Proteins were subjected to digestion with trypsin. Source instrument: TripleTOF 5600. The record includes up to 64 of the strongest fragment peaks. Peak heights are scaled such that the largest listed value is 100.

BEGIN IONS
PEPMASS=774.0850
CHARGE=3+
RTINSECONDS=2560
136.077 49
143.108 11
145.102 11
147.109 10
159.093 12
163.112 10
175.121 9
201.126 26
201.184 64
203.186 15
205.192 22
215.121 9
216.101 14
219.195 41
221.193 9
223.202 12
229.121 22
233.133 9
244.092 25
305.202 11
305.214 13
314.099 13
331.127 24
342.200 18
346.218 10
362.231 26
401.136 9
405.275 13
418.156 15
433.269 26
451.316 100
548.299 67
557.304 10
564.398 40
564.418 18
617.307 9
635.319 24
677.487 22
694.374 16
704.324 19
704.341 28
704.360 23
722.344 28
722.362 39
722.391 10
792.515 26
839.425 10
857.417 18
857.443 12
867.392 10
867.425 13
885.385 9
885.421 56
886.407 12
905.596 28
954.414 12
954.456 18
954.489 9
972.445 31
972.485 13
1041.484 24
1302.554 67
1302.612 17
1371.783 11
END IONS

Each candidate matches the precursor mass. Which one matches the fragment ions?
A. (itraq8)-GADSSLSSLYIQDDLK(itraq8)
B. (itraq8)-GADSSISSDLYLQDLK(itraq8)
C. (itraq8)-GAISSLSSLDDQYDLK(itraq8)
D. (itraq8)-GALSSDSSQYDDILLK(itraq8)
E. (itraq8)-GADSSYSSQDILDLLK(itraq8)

Chosen: E ((itraq8)-GADSSYSSQDILDLLK(itraq8)). Number of matched b and y ions: 7 for A, 7 for B, 4 for C, 6 for D and 13 for E.

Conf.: 99%
Fragment annotation: 136.077 -> imm. Y, 244.092 -> QD internal, 342.200 -> DIL internal, 362.231 -> b1, 405.275 -> a2, 418.156 -> SSQD internal, 433.269 -> b2, 451.316 -> y1, 548.299 -> b3, 564.398 -> y2, 617.307 -> b4-H2O, 635.319 -> b4, 677.487 -> y3, 704.360 -> b5-H2O, 722.362 -> b5, 792.515 -> y4, 867.425 -> b6-H2O, 885.421 -> b6, 905.596 -> y5, 954.456 -> b7-H2O, 972.445 -> b7, 1041.484 -> b8-H2O, 1302.554 -> b10